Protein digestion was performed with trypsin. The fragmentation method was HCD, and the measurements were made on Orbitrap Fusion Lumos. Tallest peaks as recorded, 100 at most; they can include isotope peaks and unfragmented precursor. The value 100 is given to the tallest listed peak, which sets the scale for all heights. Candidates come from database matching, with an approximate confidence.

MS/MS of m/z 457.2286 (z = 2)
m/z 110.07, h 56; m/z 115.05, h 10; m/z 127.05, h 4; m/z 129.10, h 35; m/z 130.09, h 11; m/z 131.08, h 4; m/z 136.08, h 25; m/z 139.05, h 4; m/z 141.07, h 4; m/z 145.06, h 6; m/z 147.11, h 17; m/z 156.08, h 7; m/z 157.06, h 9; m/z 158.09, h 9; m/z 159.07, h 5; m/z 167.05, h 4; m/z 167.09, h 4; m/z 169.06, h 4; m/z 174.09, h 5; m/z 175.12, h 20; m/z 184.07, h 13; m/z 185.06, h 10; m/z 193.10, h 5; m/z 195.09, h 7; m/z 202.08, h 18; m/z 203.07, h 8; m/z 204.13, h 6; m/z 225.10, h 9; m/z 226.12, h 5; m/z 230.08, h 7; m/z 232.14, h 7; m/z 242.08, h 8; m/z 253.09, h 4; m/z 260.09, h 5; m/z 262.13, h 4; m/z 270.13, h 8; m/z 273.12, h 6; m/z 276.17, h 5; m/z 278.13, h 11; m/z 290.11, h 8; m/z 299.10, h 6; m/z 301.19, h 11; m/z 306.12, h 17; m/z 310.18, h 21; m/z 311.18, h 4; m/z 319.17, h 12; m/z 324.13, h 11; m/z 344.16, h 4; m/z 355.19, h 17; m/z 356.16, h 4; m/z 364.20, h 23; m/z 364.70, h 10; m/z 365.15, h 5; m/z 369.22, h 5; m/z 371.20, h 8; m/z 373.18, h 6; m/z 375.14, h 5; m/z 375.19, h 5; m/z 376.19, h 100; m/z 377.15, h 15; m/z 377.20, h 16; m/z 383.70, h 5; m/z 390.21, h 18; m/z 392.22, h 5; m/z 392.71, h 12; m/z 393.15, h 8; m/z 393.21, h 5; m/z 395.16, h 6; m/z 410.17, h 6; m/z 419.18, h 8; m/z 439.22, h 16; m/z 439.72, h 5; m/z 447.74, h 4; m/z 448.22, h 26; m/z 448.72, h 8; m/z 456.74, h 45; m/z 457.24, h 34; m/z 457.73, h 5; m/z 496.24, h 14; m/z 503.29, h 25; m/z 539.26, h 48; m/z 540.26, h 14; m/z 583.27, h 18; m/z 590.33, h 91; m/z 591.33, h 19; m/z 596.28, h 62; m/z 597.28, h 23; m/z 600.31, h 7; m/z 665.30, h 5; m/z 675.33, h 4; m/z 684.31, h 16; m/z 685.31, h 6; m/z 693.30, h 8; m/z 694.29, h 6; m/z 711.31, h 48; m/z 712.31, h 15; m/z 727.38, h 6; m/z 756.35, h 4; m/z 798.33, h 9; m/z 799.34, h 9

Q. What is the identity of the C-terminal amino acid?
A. Arginine (R).

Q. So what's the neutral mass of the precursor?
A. A neutral mass of 912.443 Da follows from (m/z − 1.00728) × 2.

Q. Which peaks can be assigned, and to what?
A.
| m/z | ion |
|---|---|
| 175.12 | y1 +R |
| 276.17 | y2 +T |
| 390.21 | y3 +N |
| 503.29 | y4 +I |
| 590.33 | y5 +S |
| 727.38 | y6 +H |
| 364.20 | y6++ |
| 392.71 | y7++ +G |
| 324.13 | b3 +EGH |
| 158.09 | y1-NH3 |
| 373.18 | y3-NH3 |
| 355.19 | y6-H2O++ |
| 383.70 | y7-H2O++ |
| 169.06 | b2-H2O |
| 306.12 | b3-H2O |
| 393.15 | b4-H2O |
| 159.07 | a2 |
| 448.22 | p-H2O++ |
| 110.07 | immonium H |
| 364.70 | y6++ isotope |
| 393.21 | y7++ isotope |
| 448.72 | p-H2O++ isotope |
| 591.33 | y5 isotope |

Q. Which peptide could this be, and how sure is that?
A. EGHSINTR - almost certain
Another precursor seems to contribute: NDTSGEYK (2+, m/z 457.20): y1 147.11, b2 230.08, y2 310.18, y3 439.22, y4 496.24, y5 583.27, y7 799.34